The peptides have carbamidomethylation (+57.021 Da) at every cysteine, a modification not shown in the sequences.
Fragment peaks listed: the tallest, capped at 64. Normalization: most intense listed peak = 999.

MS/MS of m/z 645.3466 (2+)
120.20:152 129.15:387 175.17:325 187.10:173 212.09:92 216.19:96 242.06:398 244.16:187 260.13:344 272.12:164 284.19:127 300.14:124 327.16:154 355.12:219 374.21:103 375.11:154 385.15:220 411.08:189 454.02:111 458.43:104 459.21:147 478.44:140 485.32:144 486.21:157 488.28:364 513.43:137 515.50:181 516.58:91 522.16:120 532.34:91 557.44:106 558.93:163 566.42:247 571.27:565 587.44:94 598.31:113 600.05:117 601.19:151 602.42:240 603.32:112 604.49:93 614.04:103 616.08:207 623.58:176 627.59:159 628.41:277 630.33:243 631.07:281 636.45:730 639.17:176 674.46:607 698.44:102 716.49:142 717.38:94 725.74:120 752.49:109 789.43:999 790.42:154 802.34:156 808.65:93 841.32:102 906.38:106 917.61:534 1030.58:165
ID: TGTLKDWIAER (99%)
Chemical formula: C57H92N16O18
Calculated monoisotopic mass: 1288.6776 Da
Measured neutral mass: 1288.679 Da
Residues whose order the peaks leave open: T1-G2, A9-E10
Peaks accounted for: 175.17 (y1), 375.11 (y3), 488.28 (y4), 674.46 (y5), 789.43 (y6), 917.61 (y7), 1030.58 (y8), 566.42 (y9++), 260.13 (b3), 802.34 (b7), 242.06 (b3-H2O), 355.12 (b4-H2O), 598.31 (b6-H2O), 636.45 (prec-H2O++), 790.42 (y6 13C)

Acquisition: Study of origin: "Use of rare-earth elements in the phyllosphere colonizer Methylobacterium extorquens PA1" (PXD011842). The sample material stems from Methylorubrum extorquens PA1. Sample details: strain: PA1; material: bacterial cells. enzyme=trypsin. Instrument and fragmentation method: Orbitrap Fusion, HCD. Fragments were measured at unit resolution, so match them within 0.5 m/z.